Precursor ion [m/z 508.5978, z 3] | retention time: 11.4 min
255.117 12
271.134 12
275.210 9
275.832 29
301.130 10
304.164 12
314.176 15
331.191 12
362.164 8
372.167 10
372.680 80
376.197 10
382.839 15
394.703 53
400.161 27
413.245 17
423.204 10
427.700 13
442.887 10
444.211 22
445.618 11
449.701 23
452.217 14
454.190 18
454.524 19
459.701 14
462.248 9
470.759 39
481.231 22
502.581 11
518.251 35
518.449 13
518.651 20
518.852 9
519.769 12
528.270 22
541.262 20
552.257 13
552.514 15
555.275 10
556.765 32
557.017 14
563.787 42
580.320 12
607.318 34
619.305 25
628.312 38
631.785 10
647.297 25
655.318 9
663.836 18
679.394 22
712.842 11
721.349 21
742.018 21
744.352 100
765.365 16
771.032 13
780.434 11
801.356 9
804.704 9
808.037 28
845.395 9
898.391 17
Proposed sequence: KHNVTVTPEEVDR
Certainty: fairly high, 90%
Other contenders: nothing close
Modifications: none | Monoisotopic mass: 1522.7740 Da | Error: -1.6 ppm | Share of listed intensity explained: 29% | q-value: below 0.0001 | Source protein: peptidylprolyl isomerase (MXAN_0469, Q1DF34) | Location: 113-125 | Organism: Myxococcus xanthus | Stretches of unproven order: K1-T5, E10-R13
Fragment annotation: 331.191 -> b(6)-H2O 2+, 372.680 -> y(6) 2+, 423.204 -> y(7) 2+, 462.248 -> b(4)-NH3, 518.251 -> y(4), 563.787 -> y(10)-H2O 2+, 580.320 -> b(5), 647.297 -> y(5), 679.394 -> b(6), 744.352 -> y(6), 780.434 -> b(7), 845.395 -> y(7)

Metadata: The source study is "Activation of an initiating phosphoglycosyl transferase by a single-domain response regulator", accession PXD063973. Sample species: Myxococcus xanthus DK 1622. Conditions of this sample: strain: DK1622 background; material: cells. The protease used was trypsin. Instrument: Orbitrap Exploris 480 (fragmentation by HCD).